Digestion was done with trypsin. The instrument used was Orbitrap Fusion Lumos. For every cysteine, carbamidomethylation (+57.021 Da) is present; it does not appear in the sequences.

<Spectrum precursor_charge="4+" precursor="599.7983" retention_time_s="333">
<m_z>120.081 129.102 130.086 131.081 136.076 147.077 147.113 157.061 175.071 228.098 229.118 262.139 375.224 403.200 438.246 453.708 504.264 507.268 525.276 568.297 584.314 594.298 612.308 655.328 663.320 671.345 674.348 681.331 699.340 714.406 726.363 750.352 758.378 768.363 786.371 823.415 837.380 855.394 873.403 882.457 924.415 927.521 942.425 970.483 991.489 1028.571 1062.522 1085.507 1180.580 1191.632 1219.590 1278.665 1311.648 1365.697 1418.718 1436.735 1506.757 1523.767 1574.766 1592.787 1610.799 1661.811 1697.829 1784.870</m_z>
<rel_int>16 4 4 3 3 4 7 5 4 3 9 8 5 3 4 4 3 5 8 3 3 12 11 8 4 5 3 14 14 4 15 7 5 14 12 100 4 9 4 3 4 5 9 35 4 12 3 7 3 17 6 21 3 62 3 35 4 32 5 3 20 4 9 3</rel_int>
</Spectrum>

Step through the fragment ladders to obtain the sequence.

Converting the precursor at m/z 599.7983 (4+) to neutral mass gives 2395.164 Da.

From a start of water plus a proton (19.018), the y ions read from the C-terminal end:
y1 147.113: +128.095 = K
y2 262.139: +115.026 = D
y3 375.224: +113.085 = L/I
y4 504.264: +129.040 = E
y6 714.406: +210.142 = tentatively L/I + P, order unknown
y8 927.521: +213.115 = tentatively G + R, or N + V, order unknown
y9 1028.571: +101.050 = T
y10 1191.632: +163.061 = Y
y11 1278.665: +87.033 = S
y12 1365.697: +87.032 = S
y13 1436.735: +71.038 = A
y14 1523.767: +87.032 = S
y15 1610.799: +87.032 = S
y16 1697.829: +87.030 = S
y17 1784.870: +87.041 = S
Final y -> MH+: 611.30 = an unresolved gap

b series read N-terminus first; origin at a proton (1.007):
b? 438.246: +437.239 = an unresolved gap
b? 525.276: +87.030 = S
b? 612.308: +87.032 = S
b? 699.340: +87.032 = S
b? 786.371: +87.031 = S
b? 873.403: +87.032 = S

These singly charged ions give only part of the sequence: <gap 437.239>SSSSSSASSYT<gap 213.115><gap 210.142>ELDK. I and L are not distinguished.

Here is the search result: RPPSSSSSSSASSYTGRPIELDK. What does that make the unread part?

The gap of 437.239 is RPPS, calculated 437.239.
The gap of 213.115 is GR, calculated 213.123.
The gap of 210.142 is PI, calculated 210.137.
Whole peptide: calculated 2395.162 Da, measured 2395.164.

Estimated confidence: 99%
Fragment assignments:
y1 147.113
y2 262.139
y3 375.224
y4 504.264
y6 714.406
y8 927.521
y9 1028.571
y10 1191.632
y11 1278.665
y12 1365.697
y13 1436.735
y14 1523.767
y15 1610.799
y16 1697.829
y17 1784.870
b4 438.246
b5 525.276
b6 612.308
b7 699.340
b8 786.371
b9 873.403
y1-H2O 129.102
y1-NH3 130.086
y12-H2O²⁺ 674.348
y13-H2O 1418.718
y15-H2O 1592.787
b5-H2O 507.268
b6-H2O 594.298
b7-H2O 681.331
b8-H2O 768.363
b9-H2O 855.394
b10-H2O 942.425
a6 584.314
a7 671.345
a8 758.378
SS-CO internal 147.077
SS-H2O internal 157.061
SS internal 175.071
LD internal 229.118
PIELD internal 568.297
imm Y 136.076